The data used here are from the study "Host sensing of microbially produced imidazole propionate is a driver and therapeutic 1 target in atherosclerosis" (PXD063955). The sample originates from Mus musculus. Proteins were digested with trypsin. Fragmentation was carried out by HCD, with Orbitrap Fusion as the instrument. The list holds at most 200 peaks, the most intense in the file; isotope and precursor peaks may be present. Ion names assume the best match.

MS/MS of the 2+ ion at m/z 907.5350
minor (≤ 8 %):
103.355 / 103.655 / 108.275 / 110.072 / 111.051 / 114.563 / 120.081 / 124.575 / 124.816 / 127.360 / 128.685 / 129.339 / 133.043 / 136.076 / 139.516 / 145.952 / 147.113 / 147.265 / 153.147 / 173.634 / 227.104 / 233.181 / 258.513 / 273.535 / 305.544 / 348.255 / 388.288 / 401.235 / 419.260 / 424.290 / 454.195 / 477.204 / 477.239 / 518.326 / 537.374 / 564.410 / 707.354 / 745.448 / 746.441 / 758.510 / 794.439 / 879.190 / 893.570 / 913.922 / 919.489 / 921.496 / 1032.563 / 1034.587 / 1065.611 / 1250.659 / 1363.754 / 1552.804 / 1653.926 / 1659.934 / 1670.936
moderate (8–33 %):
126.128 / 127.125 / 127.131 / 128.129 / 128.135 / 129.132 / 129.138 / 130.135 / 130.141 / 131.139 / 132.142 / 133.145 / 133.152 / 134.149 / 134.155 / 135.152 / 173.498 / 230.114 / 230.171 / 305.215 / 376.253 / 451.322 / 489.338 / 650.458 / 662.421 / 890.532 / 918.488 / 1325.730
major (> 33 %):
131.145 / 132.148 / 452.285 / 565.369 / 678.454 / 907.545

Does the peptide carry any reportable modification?
Yes, the following: a TMTpro tag on the N-terminus and a TMTpro tag on K11.

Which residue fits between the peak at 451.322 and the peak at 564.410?
A gap of 113.088 fits leucine or isoleucine (L/I), residue mass 113.084.

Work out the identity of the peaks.
tag reporter = 126.128, tag reporter = 127.125, tag reporter = 127.131, tag reporter = 128.129, tag reporter = 128.135, tag reporter = 129.132, tag reporter = 129.138, tag reporter = 130.135, tag reporter = 130.141, tag reporter = 131.139, tag reporter = 131.145, tag reporter = 132.142, tag reporter = 132.148, tag reporter = 133.145, tag reporter = 133.152, tag reporter = 134.149, tag reporter = 134.155, tag reporter = 135.152, Imm-Y = 136.076, whole tag = 305.215, a1 = 348.255, b1 = 376.253, y1 = 451.322, b2 = 489.338, y2 = 564.410, y5 = 893.570, b6 = 921.496, b7 = 1034.587, y7 = 1065.611, b9 = 1250.659, y9 = 1325.730, b10 = 1363.754

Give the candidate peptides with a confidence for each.
[+304.2071]-ALPYGDISELK[+304.2071] (0.99)

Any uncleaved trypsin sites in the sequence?
None were missed.